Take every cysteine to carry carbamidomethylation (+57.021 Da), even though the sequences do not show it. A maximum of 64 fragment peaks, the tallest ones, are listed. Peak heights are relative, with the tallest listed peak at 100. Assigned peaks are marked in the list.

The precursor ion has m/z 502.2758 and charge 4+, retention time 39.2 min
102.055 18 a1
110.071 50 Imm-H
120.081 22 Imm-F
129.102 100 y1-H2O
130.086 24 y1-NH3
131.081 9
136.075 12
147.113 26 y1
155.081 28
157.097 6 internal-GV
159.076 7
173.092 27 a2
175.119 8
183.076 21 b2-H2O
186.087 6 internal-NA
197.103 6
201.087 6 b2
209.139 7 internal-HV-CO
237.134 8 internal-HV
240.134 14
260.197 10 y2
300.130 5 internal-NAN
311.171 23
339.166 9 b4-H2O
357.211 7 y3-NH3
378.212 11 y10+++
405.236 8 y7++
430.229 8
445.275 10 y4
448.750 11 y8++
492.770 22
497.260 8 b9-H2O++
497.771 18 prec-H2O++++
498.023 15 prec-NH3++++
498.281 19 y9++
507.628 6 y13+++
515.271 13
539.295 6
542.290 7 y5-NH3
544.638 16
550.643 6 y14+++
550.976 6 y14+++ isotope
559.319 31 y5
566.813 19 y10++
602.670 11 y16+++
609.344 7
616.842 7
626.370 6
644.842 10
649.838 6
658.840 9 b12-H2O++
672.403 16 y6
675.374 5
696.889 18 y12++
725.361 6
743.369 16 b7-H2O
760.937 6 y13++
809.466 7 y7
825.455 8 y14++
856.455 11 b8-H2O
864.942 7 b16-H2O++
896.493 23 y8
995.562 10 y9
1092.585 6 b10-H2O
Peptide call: EAGVEKFIHVSHLNANIK
Match probability: 99%
Mods: none | Precursor error: -0.2 ppm | Neutral mass: 2005.074 Da | Order not fixed by the main ion series: E1-A2, G3-V4, F7-I8, A15-N16

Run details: The biological source of the sample is Homo sapiens. The protease here was trypsin. Recorded with HCD fragmentation (instrument: Q Exactive).